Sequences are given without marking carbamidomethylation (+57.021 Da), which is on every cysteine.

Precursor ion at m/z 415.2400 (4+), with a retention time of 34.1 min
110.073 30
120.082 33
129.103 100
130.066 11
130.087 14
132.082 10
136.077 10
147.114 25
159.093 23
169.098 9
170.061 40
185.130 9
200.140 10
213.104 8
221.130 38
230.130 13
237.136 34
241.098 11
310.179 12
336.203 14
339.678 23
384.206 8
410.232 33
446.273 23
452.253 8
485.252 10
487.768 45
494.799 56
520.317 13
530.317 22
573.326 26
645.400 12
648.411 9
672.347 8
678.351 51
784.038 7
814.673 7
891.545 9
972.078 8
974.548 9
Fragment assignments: y1+ (147.114); y2+ (310.179); y4+ (520.317); y5+ (648.411); y8+ (891.545); y8++ (446.273); y9++ (494.799); y10++ (530.317); y1-H2O+ (129.103); y1-NH3+ (130.087); Y immonium (136.077); W immonium (159.093)
Leading candidate: (ac)-LTRWAPGSVKPIYK (prob. 90%)
Calculated mass: 1656.9352 Da; Precursor error: -2.6 ppm; Cleavages seen: 7 of 13; Organism: Homo sapiens; Measured neutral mass: 1656.931 Da

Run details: The sample was prepared from Homo sapiens. Fragmentation | HCD.